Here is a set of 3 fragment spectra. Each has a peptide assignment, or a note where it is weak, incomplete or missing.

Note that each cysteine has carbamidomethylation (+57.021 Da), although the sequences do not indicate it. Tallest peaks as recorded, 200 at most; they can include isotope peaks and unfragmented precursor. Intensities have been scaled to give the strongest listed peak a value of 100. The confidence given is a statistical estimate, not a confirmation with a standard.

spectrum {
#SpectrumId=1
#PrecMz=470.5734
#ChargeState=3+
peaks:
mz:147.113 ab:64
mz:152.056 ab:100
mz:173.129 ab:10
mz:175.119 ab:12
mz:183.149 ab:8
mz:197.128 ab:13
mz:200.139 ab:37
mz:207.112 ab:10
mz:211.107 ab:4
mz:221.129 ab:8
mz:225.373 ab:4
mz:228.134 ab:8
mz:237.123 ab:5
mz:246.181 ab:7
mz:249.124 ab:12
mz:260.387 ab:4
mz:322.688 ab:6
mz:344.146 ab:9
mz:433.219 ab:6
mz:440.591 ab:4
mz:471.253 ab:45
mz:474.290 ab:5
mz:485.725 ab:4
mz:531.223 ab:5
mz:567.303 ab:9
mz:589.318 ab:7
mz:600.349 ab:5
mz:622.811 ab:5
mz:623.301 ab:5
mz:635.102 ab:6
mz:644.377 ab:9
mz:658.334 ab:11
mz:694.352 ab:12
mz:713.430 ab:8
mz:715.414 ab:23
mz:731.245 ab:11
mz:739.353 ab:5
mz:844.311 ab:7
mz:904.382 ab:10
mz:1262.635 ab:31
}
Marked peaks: y1 = 147.113; y2 = 246.181; y4 = 474.290; y5 = 589.318; y9^2 = 567.303; y10 = 1262.635; b3 = 433.219; b5 = 658.334; y10-18^2 = 622.811; b10-18^2 = 623.301; a2 = 249.124; N[Deamidated]DL internal = 344.146
Peptide call: FERPQYN[Deamidated]DLVK
Certainty: confident
Mods: deamidation on N7
Monoisotopic mass: 1408.6987 Da
Bond coverage: 8 of 10
Protein match: Mortality factor related protein 1 (mrg-1, A7DTF0)
Position in protein: 224-234

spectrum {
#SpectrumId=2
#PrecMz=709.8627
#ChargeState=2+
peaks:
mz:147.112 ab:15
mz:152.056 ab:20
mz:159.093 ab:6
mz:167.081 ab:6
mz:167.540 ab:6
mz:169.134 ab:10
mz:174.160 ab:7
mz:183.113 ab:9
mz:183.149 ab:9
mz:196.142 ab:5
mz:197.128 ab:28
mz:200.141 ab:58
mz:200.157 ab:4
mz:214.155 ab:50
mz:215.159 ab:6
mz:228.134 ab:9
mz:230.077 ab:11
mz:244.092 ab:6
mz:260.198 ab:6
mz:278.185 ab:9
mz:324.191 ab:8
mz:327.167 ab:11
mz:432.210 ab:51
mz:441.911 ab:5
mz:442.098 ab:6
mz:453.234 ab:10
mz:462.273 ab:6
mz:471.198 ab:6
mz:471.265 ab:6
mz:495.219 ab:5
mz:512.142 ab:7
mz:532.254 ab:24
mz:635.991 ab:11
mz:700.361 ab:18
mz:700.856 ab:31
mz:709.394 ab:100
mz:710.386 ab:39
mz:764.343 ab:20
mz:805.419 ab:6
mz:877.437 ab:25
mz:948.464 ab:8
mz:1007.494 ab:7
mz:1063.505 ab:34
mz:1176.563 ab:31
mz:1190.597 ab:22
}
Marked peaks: y1 = 147.112; y6 = 764.343; y7 = 877.437; y8 = 948.464; y10 = 1190.597; b2 = 228.134; b3-17 = 324.191; b4-17 = 453.234; a2 = 200.141; precursor-18^2 = 700.361; precursor-17^2 = 700.856
Peptide call: QVLEALGYMHEK isolated at M+1
Certainty: likely

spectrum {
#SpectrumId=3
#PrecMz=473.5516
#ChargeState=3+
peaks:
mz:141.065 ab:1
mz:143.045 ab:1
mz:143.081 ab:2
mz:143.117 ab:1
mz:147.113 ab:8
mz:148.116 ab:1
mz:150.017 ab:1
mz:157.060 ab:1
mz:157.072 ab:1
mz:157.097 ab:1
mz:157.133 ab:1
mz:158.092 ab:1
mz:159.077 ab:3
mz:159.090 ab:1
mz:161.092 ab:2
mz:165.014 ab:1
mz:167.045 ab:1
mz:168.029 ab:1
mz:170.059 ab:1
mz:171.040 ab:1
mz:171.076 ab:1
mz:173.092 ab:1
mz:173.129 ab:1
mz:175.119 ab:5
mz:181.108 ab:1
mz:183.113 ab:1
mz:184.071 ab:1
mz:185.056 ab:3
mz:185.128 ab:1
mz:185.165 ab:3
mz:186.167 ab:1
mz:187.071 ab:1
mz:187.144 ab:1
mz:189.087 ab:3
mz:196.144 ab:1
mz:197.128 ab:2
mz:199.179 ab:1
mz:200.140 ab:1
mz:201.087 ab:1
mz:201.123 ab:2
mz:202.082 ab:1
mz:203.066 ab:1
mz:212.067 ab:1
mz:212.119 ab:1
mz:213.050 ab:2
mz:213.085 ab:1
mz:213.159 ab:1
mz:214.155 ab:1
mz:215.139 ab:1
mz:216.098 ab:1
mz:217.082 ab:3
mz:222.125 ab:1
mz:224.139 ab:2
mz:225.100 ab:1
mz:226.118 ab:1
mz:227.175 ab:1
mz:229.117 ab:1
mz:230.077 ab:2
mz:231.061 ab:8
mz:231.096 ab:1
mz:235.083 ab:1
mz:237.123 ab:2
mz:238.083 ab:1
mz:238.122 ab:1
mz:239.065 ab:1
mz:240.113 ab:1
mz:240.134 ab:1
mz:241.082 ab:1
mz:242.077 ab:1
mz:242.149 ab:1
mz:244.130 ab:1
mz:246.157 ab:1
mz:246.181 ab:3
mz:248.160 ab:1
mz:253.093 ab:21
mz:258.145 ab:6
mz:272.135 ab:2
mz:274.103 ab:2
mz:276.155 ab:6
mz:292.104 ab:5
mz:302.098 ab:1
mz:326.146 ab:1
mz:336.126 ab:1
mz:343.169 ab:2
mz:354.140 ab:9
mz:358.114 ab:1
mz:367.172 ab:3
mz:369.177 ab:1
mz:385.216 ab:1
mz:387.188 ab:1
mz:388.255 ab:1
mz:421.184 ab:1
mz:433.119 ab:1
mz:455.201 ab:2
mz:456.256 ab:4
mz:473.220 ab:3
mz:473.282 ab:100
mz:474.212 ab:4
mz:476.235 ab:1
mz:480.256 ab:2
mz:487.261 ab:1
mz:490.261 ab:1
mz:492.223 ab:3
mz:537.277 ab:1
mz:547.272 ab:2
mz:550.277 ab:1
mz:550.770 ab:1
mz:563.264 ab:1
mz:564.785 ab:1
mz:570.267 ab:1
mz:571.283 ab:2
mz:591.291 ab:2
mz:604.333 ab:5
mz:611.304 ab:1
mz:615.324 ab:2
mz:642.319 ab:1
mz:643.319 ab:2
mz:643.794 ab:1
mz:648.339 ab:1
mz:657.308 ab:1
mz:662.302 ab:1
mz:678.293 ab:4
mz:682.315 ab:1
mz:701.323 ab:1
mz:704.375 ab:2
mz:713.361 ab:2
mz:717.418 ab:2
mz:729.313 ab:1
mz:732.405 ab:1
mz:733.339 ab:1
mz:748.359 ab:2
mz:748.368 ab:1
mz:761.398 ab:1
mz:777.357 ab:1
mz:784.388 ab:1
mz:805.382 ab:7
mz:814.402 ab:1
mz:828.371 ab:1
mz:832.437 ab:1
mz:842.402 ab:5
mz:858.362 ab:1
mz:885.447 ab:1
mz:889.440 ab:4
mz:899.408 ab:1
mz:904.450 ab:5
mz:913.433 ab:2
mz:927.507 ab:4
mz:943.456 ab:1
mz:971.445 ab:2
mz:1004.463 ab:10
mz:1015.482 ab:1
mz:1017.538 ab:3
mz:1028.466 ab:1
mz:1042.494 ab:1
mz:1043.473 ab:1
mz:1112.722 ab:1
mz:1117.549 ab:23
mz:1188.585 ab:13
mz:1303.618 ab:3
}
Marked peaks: y1 = 147.113; y2 = 276.155; y4 = 476.235; y5 = 547.272; y6 = 662.302; y7 = 733.339; y7^2 = 367.172; y8 = 889.440; y9 = 1004.463; y10 = 1117.549; y11 = 1188.585; y12 = 1303.618; b2 = 231.061; b3 = 302.098; y2-18 = 258.145; y3-18 = 387.188; y10-18^2 = 550.277; y10-17^2 = 550.770; y12-17^2 = 643.794; b2-18 = 213.050; a2 = 203.066; a3 = 274.103; LDR internal = 385.216; ALDR internal = 456.256; y1 13C = 148.116
Peptide call: DN[Deamidated]ALDRADAAEEK
Certainty: probable
Mods: deamidation on N2
Monoisotopic mass: 1417.6321 Da
Bond coverage: 11 of 12
Protein match: Tropomyosin isoforms a/b/d/f (lev-11, Q22866)
Position in protein: 16-28

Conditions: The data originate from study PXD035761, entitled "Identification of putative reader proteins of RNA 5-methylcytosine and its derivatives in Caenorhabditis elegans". The sample material stems from Caenorhabditis elegans. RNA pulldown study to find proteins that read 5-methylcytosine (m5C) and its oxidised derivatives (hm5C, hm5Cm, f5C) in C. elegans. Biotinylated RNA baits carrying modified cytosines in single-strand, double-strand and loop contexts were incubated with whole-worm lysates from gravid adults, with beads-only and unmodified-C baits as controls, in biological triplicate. Conditions of this sample: material: whole worm lysate, RNA bait pulldown; time: gravid adult; medium: NGM plates with E. coli HB101. The peptides result from digestion with trypsin. The mass spectrometer was Q Exactive. Fragments with a clear isotope pattern were recalculated as singly charged ions.